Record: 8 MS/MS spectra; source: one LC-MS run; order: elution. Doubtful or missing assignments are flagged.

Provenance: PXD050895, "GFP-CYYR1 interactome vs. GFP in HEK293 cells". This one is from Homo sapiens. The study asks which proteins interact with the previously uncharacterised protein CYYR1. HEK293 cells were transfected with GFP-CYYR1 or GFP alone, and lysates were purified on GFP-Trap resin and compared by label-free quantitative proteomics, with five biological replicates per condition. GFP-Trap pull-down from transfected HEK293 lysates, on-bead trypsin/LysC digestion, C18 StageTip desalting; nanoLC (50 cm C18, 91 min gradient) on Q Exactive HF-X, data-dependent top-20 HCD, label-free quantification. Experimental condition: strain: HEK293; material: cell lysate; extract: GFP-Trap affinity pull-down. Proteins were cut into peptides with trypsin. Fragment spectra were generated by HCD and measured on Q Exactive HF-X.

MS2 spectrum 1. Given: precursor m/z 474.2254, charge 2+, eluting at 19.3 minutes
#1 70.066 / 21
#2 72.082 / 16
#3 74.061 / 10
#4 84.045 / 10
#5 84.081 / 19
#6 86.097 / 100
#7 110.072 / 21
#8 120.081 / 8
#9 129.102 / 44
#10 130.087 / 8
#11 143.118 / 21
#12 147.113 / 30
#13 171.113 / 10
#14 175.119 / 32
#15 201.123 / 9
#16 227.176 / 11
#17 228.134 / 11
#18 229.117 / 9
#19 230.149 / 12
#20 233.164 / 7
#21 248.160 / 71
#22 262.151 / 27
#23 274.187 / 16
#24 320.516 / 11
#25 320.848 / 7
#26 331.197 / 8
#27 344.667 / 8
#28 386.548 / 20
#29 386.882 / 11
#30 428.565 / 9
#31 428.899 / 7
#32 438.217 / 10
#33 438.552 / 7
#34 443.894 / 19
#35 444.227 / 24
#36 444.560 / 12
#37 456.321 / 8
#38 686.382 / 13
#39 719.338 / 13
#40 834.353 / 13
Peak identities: 72.082 = Imm-V, 84.045 = Imm-E-H2O, 86.097 = Imm-L/I, 175.119 = y1, 201.123 = a2, 229.117 = b2, 274.187 = y2, 719.338 = y6, 834.353 = y7
Sequence: IDNESDVR
P(correct): 0.95
Competing matches: n/a
Calculated monoisotopic mass: 946.4356 Da; Precursor mass error: +0.7 ppm; Intensity explained: 30%; Source protein: Disks large-associated protein 5 (DLGAP5, Q15398); Species: Homo sapiens

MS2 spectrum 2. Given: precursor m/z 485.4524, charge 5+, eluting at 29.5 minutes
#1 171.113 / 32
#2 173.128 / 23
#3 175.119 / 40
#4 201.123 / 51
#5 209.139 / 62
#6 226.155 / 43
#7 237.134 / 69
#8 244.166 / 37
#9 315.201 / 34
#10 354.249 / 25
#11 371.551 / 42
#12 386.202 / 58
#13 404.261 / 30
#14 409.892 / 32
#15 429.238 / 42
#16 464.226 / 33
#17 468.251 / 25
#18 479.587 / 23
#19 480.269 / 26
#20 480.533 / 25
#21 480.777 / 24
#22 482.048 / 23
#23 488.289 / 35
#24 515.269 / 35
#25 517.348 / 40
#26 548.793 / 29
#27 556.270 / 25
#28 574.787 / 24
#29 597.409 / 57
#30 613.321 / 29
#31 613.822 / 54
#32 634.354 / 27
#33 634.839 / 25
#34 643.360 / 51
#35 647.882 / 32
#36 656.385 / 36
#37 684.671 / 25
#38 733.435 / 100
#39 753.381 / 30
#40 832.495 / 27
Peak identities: 371.551 = y9³⁺, 404.261 = y3, 409.892 = y10³⁺, 482.048 = parent-NH3⁵⁺, 488.289 = y8²⁺, 517.348 = y4, 556.270 = b6-H2O, 684.671 = y17³⁺
Sequence: KSGVSDHWALDDHHALHLTRK
P(correct): 0.90
Competing matches: n/a
Calculated monoisotopic mass: 2422.2254 Da; Precursor mass error: +0.1 ppm; Intensity explained: 17%; Source protein: Methylcrotonoyl-CoA carboxylase beta chain, mitochondrial (MCCC2, Q9HCC0); Species: Homo sapiens

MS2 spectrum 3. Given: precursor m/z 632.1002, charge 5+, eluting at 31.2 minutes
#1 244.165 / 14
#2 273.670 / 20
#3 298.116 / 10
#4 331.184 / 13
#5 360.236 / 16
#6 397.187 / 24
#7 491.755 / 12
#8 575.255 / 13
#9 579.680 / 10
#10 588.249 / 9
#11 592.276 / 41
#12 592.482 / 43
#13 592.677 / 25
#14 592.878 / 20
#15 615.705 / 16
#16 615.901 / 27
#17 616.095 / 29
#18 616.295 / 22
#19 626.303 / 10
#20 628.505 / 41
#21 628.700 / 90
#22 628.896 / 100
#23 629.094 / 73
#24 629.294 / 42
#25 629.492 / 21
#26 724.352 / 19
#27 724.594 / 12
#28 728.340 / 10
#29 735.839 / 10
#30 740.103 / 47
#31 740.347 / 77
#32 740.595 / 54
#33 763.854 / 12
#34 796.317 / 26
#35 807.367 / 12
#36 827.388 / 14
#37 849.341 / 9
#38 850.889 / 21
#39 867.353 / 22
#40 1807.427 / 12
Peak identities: none
Sequence: no peptide assigned

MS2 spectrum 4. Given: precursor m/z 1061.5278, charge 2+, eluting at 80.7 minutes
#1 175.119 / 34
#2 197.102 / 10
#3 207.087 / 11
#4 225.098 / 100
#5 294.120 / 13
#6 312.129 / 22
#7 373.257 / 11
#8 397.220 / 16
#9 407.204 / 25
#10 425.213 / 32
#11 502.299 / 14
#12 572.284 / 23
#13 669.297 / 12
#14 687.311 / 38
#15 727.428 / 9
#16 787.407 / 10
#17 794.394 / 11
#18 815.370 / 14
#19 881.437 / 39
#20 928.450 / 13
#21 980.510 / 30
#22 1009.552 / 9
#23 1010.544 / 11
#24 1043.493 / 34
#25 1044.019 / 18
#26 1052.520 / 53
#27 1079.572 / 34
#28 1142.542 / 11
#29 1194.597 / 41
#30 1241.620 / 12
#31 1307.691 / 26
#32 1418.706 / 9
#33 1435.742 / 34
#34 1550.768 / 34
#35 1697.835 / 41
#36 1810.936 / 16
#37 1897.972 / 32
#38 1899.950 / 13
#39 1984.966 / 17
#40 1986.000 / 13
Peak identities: 175.119 = y1, 197.102 = a2, 207.087 = b2-H2O, 225.098 = b2, 294.120 = b3-H2O, 312.129 = b3, 373.257 = y3, 397.220 = a4, 407.204 = b4-H2O, 425.213 = b4, 502.299 = y4, 572.284 = b5, 669.297 = b6-H2O, 687.311 = b6, 794.394 = y6, 815.370 = b7, 881.437 = y7, 928.450 = b8, 980.510 = y8, 1043.493 = b9, 1052.520 = parent-H2O²⁺, 1079.572 = y9, 1142.542 = b10, 1194.597 = y10, 1241.620 = b11, 1307.691 = y11, 1418.706 = y12-NH3, 1435.742 = y12, 1550.768 = y13, 1697.835 = y14, 1810.936 = y15, 1897.972 = y16, 1984.966 = y17
Sequence: HSSIFDQLDVVSYEEVVR
P(correct): 0.99
Competing matches: n/a
Calculated monoisotopic mass: 2121.0378 Da; Precursor mass error: +1.5 ppm; Intensity explained: 91%; Source protein: 55 kDa erythrocyte membrane protein (MPP1, Q00013); Species: Homo sapiens

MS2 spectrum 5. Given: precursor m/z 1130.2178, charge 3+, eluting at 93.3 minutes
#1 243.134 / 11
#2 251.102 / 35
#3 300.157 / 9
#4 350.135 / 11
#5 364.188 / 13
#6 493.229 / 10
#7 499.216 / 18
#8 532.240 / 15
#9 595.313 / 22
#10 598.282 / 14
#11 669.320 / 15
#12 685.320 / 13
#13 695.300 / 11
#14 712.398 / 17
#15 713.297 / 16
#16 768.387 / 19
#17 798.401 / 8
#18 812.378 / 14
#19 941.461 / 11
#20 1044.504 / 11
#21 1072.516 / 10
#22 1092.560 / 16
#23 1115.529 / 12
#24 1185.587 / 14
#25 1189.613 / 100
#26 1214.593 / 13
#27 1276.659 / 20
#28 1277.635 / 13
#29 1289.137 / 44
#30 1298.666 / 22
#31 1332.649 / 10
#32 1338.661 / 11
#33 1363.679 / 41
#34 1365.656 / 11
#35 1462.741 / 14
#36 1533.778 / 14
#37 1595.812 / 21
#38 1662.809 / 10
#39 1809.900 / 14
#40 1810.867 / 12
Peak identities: 243.134 = int IE, 251.102 = b2, 300.157 = y5²⁺, 350.135 = int EGY, 364.188 = b3, 493.229 = b4, 499.216 = int PSQAD, 532.240 = b5-H2O, 595.313 = y11²⁺, 598.282 = int PSQADV, 695.300 = b6-H2O, 712.398 = y6, 812.378 = b7, 1092.560 = y10, 1189.613 = y11, 1276.659 = y12, 1289.137 = y25²⁺, 1338.661 = y26²⁺, 1363.679 = y13, 1462.741 = y14, 1533.778 = y15, 1662.809 = y16, 1809.900 = y17
Sequence: SYIEGYVPSQADVAVFEAVSSPPPADLCHALR
P(correct): 0.90
Competing matches: n/a
Calculated monoisotopic mass: 3387.6445 Da; Precursor mass error: -3.8 ppm; Intensity explained: 68%; Source protein: Elongation factor 1-beta (EEF1B2, P24534); Species: Homo sapiens

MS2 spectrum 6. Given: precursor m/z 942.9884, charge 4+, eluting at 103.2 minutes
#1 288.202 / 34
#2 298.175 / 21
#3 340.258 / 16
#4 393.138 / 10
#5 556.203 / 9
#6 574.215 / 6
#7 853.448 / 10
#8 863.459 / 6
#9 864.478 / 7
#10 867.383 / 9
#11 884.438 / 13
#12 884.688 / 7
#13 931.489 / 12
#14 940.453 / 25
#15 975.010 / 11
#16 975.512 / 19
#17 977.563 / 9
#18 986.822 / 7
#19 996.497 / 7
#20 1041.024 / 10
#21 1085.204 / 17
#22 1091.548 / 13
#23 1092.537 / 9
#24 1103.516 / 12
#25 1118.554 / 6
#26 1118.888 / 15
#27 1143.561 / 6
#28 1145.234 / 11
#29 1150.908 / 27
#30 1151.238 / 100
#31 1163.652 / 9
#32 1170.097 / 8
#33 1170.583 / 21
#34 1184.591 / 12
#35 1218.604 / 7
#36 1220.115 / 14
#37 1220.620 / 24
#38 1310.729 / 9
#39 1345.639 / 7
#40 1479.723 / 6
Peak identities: 340.258 = b3, 940.453 = y8, 996.497 = y17²⁺, 1103.516 = y9, 1218.604 = y21²⁺
Sequence: ILLLQNDPCLLPEVCLLYNKGEALYGYCNLKDK
P(correct): 0.60
Competing matches: n/a

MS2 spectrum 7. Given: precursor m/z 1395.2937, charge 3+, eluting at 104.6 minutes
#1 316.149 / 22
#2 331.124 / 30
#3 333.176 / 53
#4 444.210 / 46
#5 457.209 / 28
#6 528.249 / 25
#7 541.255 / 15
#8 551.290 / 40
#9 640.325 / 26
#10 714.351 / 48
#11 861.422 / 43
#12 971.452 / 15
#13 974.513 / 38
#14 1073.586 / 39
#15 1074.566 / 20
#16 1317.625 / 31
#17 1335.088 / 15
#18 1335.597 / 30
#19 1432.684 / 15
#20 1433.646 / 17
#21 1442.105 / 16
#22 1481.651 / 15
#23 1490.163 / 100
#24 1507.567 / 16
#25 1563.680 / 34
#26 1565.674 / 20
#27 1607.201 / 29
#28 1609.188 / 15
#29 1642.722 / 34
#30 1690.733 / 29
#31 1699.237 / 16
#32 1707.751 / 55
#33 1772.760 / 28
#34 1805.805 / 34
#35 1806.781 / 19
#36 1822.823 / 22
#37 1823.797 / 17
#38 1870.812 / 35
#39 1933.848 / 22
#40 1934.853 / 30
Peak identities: none
Sequence: not identified

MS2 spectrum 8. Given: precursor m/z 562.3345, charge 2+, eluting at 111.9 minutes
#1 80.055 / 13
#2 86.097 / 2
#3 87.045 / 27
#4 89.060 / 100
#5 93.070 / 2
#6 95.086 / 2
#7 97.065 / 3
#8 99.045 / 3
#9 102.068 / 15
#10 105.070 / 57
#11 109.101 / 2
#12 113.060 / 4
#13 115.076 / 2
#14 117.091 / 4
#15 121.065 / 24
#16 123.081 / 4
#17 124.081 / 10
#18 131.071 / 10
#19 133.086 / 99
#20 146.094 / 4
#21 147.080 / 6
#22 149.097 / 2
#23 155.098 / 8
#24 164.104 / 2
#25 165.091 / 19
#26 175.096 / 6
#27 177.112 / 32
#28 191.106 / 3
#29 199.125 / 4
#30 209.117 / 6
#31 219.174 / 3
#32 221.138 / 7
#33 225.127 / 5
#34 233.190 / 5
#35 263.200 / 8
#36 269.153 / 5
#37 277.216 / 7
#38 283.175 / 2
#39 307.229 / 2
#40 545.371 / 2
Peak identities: none
Sequence: unassigned